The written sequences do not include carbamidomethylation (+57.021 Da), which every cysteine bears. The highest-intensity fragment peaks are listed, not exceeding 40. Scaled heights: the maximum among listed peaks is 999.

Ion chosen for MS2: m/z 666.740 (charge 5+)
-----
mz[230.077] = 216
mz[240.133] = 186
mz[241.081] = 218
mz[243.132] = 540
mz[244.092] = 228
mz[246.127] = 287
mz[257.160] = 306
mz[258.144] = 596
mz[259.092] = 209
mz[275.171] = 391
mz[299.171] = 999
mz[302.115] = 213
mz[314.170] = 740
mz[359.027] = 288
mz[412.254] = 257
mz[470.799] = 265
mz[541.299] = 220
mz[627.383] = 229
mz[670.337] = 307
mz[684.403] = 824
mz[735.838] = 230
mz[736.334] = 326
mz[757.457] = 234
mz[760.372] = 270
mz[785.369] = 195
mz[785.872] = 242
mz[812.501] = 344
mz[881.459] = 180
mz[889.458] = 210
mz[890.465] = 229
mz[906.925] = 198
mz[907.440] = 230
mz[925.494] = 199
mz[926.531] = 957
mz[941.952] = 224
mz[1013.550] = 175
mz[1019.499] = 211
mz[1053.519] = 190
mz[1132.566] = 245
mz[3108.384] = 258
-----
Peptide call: VQALEEANNDLENKIQ[Deamidated]DWYDKKGPAAIQK
Estimated confidence: 40%
Runners-up: VQALEEANNDLENKIQDWYDKKGPAAIQK via the M+1 peak, probability 15%; VQALEEANN[Deamidated]DLENKIQDWYDKKGPAAIQK, probability 15%; VQALEEAN[Deamidated]NDLENKIQDWYDKKGPAAIQK, probability 15%
Precursor neutral mass: 3328.664 Da
Fragment ions, taking the likeliest candidate:
| m/z | ion |
|---|---|
| 240.13 | internal-PAA |
| 257.16 | y5-NH3++ |
| 258.14 | y2-NH3 |
| 275.17 | y2 |
| 299.17 | b3 |
| 314.17 | internal-ALE |
| 412.25 | b4 |
| 470.80 | y9++ |
| 541.30 | b5 |
| 627.38 | y6 |
| 670.34 | b6 |
| 684.40 | y7 |
| 812.50 | y8 |
| 881.46 | y15++ |

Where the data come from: Sample from Homo sapiens. Recorded for this sample: method: SILAC spike-in standard, Q Exactive LC-MS/MS. The peptides come from proteins digested with trypsin. Which fragmentation method? HCD.